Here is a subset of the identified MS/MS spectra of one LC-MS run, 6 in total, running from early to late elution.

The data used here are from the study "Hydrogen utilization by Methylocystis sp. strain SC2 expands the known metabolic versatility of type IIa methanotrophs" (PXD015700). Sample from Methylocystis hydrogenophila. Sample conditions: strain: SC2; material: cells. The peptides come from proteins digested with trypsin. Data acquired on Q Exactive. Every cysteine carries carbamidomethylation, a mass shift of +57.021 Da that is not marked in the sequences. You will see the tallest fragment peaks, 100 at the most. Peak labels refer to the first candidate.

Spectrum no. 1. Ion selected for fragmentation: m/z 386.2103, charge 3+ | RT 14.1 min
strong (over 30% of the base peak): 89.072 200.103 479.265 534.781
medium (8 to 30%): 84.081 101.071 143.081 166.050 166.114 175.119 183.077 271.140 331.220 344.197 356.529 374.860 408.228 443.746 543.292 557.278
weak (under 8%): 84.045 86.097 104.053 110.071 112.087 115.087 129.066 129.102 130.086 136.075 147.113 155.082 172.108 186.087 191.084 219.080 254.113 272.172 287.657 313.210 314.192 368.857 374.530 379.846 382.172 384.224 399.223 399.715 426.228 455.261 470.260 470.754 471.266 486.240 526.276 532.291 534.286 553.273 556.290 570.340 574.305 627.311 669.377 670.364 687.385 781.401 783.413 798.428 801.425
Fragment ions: y9^2 479.27 | y10-17^2 534.78 | b2 200.10 | y8^2 443.75 | b2-17 183.08 | y2 331.22 | b3 271.14 | y1 175.12 | immonium Q 101.07 | y7^2 408.23 | y2^2 166.11 | AA internal 143.08 | y6^2 344.20 | y5-17 557.28 | y10^2 543.29 | immonium L/I 86.10 | y7-17^2 399.72 | immonium Q-17 84.05 | y4-17 486.24 | y6-17 670.36 | y5^2 287.66 | immonium R-17 112.09 | AA-28 internal 115.09 | y5 574.31 | y9-17^2 470.75 | AAQL internal 384.22 | a2 172.11 | b3-17 254.11 | y9-18^2 470.26 | y2-18 313.21 | AG internal 129.07 | y5-18 556.29 | y2-17 314.19 | y6 687.39 | y7-18^2 399.22 | y6-18 669.38 | y10-18^2 534.29 | y7-17 798.43
Likeliest peptide: AQAAQLAGDRR
Confidence: confident
Other contenders: n/a
Precursor error: -1.6 ppm | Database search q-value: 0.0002

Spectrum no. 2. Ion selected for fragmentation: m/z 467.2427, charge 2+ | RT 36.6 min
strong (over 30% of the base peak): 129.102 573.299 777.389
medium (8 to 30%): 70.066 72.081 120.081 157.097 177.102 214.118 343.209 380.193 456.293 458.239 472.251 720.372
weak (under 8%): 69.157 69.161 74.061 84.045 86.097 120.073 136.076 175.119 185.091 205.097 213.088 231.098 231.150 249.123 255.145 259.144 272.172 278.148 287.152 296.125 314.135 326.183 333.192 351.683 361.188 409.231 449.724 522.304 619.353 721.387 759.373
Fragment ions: a2 129.10 | y7 777.39 | y5 573.30 | b2 157.10 | immonium V 72.08 | immonium F 120.08 | GF-28 internal 177.10 | y3 343.21 | y4 472.25 | b3 214.12 | p-18^2 458.24 | y7-18^2 380.19 | y6 720.37 | immonium P 70.07 | y2-17 255.15 | y2 272.17 | a4 333.19 | y1 175.12 | y5^2 287.15 | b8 759.37 | GF internal 205.10 | y5-18^2 278.15 | TE-18 internal 213.09 | immonium T 74.06 | y3-17 326.18 | y6-18^2 351.68 | FT internal 249.12 | immonium E-18 84.05 | b4 361.19 | TE internal 231.10
Likeliest peptide: GVGFTEAPR
Confidence: confident
Other contenders: n/a
Precursor error: -0.8 ppm | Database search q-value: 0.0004

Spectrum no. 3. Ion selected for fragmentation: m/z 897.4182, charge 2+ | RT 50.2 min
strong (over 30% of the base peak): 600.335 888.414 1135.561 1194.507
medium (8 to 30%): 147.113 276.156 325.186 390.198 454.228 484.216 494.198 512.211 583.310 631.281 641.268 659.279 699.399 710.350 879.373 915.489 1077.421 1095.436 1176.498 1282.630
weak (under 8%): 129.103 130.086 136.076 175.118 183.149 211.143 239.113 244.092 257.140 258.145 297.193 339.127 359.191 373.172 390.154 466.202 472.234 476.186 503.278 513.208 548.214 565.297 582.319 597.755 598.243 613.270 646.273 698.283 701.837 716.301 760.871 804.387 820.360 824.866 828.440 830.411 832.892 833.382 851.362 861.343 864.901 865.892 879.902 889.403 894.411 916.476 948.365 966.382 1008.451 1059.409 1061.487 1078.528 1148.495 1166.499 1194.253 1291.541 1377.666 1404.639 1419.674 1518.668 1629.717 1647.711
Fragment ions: y5 600.34 | b11 1194.51 | p-18^2 888.41 | y10 1135.56 | y3 390.20 | y11 1282.63 | b6 659.28 | b5 512.21 | b10 1095.44 | b11-18 1176.50 | b5-18 494.20 | y12^2 710.35 | y5-17 583.31 | b8 879.37 | b10-18 1077.42 | PLNE internal 454.23 | a5 484.22 | y1 147.11 | y8 915.49 | a6 631.28 | PLN internal 325.19 | y6 699.40 | y2 276.16 | b6-18 641.27 | y3-17 373.17 | y2-18 258.15 | b7 716.30 | y1-18 129.10 | b8-18 861.34 | y4 503.28 | y1-17 130.09 | y5-18 582.32 | b13 1404.64 | y15^2 832.89 | y9 1078.53 | b7-18 698.28 | b15 1647.71 | b9 966.38 | PL internal 211.14 | PL-28 internal 183.15 | a8 851.36 | y12 1419.67 | y14^2 804.39 | b12 1291.54 | y7 828.44 | NE internal 244.09 | TH internal 239.11 | b14 1518.67 | b15-18 1629.72 | b11^2 597.76 | y13^2 760.87 | b12^2 646.27 | y12-17^2 701.84 | b10^2 548.21 | immonium Y 136.08
Likeliest peptide: EGSTHFGYSEVPLNEK
Confidence: confident
Other contenders: n/a
Precursor error: -2.8 ppm | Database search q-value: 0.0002

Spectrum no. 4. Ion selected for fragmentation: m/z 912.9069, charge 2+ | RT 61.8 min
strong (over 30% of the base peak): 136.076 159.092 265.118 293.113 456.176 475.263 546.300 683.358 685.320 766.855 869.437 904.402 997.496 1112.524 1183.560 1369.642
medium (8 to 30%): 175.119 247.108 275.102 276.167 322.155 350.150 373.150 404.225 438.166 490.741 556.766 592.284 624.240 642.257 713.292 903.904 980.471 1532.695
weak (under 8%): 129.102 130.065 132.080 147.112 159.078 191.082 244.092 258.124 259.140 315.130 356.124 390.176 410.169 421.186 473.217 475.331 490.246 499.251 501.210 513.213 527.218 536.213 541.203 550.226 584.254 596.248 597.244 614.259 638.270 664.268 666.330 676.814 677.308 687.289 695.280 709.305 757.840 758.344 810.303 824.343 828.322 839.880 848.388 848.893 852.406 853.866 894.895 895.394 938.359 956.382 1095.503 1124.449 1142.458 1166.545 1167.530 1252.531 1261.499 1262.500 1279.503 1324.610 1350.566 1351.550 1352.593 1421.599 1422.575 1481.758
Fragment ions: y10 1183.56 | y6 683.36 | b2 293.11 | y9 1112.52 | y5 546.30 | immonium Y 136.08 | y7 869.44 | a2 265.12 | y8 997.50 | y11 1369.64 | y4 475.26 | y11^2 685.32 | immonium W 159.09 | b3 456.18 | y12^2 766.86 | p-17^2 904.40 | p-18^2 903.90 | y3 404.23 | y10^2 592.28 | y1 175.12 | YW internal 350.15 | y12 1532.70 | y2 276.17 | b3-18 438.17 | b2-18 275.10 | b4-18 624.24 | y8-17 980.47 | YW-28 internal 322.16 | b5 713.29 | y9^2 556.77 | b4 642.26 | WAD internal 373.15 | y8-17^2 490.74 | y11-17^2 676.81 | y13^2 isotope 848.89 | a4 614.26 | WADQ internal 501.21 | YWAD internal 536.21 | WA internal 258.12 | y9-17 1095.50 | y12-17^2 758.34 | b8 1142.46 | y13^2 848.39 | b10 1350.57 | b5-18 695.28 | YWA internal 421.19 | b7 956.38 | b11 1421.60 | b6 828.32 | y8-18^2 490.25 | y8^2 499.25 | y6-17 666.33 | b8-18 1124.45 | ADQ internal 315.13 | YYW internal 513.21 | b9-17 1262.50 | y2-17 259.14 | DQ internal 244.09 | y13-17^2 839.88 | b9-18 1261.50 | b6-18 810.30 | y7-17 852.41 | YYWA internal 584.25
Likeliest peptide: EYYWADQWHAAQTR
Confidence: confident
Other contenders: n/a
Precursor error: -1.3 ppm | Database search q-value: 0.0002

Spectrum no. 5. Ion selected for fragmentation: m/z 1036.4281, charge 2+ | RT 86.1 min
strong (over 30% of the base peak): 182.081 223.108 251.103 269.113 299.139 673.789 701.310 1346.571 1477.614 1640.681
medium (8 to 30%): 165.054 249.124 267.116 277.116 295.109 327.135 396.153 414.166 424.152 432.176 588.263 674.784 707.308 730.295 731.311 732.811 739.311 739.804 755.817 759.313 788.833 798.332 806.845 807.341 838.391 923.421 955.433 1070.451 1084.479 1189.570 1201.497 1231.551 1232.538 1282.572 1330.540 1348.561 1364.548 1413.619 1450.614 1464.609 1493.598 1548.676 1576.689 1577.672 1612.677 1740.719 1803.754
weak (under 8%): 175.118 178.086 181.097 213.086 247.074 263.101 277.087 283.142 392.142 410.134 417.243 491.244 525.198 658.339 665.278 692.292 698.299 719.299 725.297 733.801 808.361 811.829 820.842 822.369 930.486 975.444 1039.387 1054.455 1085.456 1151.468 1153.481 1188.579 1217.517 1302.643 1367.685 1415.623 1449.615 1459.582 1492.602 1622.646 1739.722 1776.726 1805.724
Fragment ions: y2 269.11 | b12 1477.61 | y2-18 251.10 | b13 1640.68 | b11^2 673.79 | y1 182.08 | b11 1346.57 | YY-28 internal 299.14 | b13-64 1576.69 | y3-18 414.17 | y3 432.18 | b6 759.31 | b2 277.12 | b12-64 1413.62 | b8 955.43 | YY internal 327.14 | a13 1612.68 | b12^2 739.31 | b9 1084.48 | b14 1803.75 | b11-64 1282.57 | MY-28 internal 267.12 | b10 1231.55 | a2 249.12 | y11 1450.61 | PVEFD internal 588.26 | MY internal 295.11 | b3 424.15 | b13-18^2 811.83 | DM internal 247.07 | FD internal 263.10 | b13^2 820.84 | EFD internal 392.14 | a12 1449.62 | EM(ox) internal 277.09 | b4 525.20
Likeliest peptide: FEM(ox)TPHPVEFDMYYSY
Confidence: probable
Other contenders: YEMTPHPVEFDMYYSY, unlikely
The fragments do not clearly separate these candidates.
Precursor error: +1.8 ppm | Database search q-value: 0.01

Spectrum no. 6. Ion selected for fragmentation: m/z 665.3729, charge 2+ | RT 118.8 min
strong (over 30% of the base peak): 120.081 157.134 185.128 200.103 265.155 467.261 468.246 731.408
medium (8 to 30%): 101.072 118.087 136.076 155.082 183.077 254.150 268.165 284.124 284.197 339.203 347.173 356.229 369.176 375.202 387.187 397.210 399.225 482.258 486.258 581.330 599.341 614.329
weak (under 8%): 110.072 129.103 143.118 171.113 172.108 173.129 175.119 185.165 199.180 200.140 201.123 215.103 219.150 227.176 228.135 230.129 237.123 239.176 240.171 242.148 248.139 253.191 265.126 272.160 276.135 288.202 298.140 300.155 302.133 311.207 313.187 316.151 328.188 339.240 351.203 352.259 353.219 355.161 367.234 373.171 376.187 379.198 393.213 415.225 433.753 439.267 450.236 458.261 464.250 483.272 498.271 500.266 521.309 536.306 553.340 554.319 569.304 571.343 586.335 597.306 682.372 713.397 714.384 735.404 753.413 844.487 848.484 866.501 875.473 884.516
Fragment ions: immonium F 120.08 | y7 731.41 | y2 265.16 | b2 185.13 | a2 157.13 | PGIAQ internal 467.26 | AQ internal 200.10 | b5-18 468.25 | PGIA internal 339.20 | IPG internal 268.17 | b6-18 581.33 | b5 486.26 | PGIAQF internal 614.33 | VDS-18 internal 284.12 | y1 118.09 | PG internal 155.08 | AQF internal 347.17 | b3 284.20 | y3-18 375.20 | b6 599.34 | immonium Q 101.07 | b4 399.23 | VDS internal 302.13 | b8-18 735.40 | y3 393.21 | GI internal 171.11 | IVD internal 328.19 | b9-18 848.48 | DSI-18 internal 298.14 | b8 753.41 | y4 464.25 | a6 571.34 | SI-28 internal 173.13 | IAQ internal 313.19 | y7-17 714.38 | SI internal 201.12 | y3-17 376.19 | VD internal 215.10 | GI-28 internal 143.12 | QF internal 276.14 | b9 866.50 | QF-28 internal 248.14 | y8 844.49 | AQ-28 internal 172.11 | a5 458.26 | GIA internal 242.15 | DSI internal 316.15
Likeliest peptide: AIVDSIPGIAQFV
Confidence: confident
Other contenders: n/a
Precursor error: -2.1 ppm | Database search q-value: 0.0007